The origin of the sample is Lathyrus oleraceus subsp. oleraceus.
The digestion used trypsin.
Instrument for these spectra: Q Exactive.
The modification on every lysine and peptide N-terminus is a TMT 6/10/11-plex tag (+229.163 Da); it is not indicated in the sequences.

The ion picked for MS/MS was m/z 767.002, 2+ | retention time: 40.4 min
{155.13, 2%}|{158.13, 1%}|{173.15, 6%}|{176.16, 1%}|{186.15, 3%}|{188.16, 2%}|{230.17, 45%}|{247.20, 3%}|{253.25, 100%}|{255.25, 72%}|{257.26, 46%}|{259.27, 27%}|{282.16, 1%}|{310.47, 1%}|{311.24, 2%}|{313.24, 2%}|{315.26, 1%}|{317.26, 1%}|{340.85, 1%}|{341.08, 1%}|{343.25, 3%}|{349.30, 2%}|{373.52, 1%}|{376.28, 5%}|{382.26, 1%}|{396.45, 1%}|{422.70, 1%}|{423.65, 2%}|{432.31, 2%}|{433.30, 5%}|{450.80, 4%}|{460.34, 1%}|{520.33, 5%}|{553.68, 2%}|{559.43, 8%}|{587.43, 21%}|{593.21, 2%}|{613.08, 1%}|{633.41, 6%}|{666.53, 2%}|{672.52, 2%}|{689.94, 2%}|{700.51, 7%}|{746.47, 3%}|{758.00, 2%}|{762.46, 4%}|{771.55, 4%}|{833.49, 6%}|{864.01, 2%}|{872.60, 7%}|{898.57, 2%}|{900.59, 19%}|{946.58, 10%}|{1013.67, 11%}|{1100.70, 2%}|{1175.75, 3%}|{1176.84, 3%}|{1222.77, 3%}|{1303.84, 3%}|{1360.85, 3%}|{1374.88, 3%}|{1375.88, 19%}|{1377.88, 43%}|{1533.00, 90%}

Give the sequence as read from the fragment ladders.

Precursor neutral mass is 1531.989 Da (m/z 767.002, charge state 2+).

Start at 19.018 (water plus a proton) and follow the y series from the C-terminus:
y1 376.28: +357.26 = K(+229.16)
y2 433.30: +57.02 = G
y3 520.33: +87.03 = S
y4 633.41: +113.08 = L/I
y5 762.46: +129.05 = E
y6 833.49: +71.03 = A
y7 946.58: +113.09 = L/I
Beyond the last y ion, up to the whole peptide (MH+): 586.42 = K(+229.16) with the terminal +229.16

Reading from the N-terminal end, the b series starts at a proton (1.007):
b1 587.43: +586.42 = K(+229.16) with the terminal +229.16
b2 700.51: +113.08 = L/I
b3 771.55: +71.04 = A
b4 900.59: +129.04 = E
b5 1013.67: +113.08 = L/I
The gap from the last b ion to the whole peptide (MH+, less water) is 501.32, which corresponds to a gap, not read here

The spectrum matches KLAEISGK, whose calculated mass is 1531.991 Da. These steps cannot tell L from I.

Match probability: 99%
What each peak is:
m/z 376.28: y1
m/z 433.30: y2
m/z 520.33: y3
m/z 633.41: y4
m/z 762.46: y5
m/z 833.49: y6
m/z 946.58: y7
m/z 587.43: b1
m/z 700.51: b2
m/z 771.55: b3
m/z 900.59: b4
m/z 450.80: b4^2
m/z 1013.67: b5
m/z 559.43: a1
m/z 672.52: a2
m/z 872.60: a4
m/z 758.00: prec-18^2
m/z 1533.00: prec
m/z 230.17: cleaved tag